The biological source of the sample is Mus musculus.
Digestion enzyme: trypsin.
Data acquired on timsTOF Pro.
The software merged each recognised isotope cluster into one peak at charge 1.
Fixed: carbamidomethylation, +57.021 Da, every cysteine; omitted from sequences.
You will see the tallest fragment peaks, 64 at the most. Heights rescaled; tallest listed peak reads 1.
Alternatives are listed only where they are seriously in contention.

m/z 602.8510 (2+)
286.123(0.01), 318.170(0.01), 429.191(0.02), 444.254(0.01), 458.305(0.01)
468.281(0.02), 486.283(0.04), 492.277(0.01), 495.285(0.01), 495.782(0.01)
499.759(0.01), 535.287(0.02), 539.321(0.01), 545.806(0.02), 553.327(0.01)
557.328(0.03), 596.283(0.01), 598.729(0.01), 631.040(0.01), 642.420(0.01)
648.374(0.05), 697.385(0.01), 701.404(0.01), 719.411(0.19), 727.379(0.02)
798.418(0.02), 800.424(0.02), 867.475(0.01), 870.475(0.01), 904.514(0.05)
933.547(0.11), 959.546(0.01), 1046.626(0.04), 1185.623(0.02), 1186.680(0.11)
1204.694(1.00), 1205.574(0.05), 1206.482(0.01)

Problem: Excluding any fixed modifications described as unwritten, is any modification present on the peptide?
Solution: Yes, the peptide carries hydroxyisobutyrylation on K4.

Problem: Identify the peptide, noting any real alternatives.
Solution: TGLK[hydroxyisobutyryl]ALMTVGK - highly likely, 90%

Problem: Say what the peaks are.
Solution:
y5 535.287
y6 648.374
y7 719.411
y8 933.547
y9 1046.626
b5 557.328
y7-H2O 701.404
b4-H2O 468.281
b5-H2O 539.321
parent 1204.694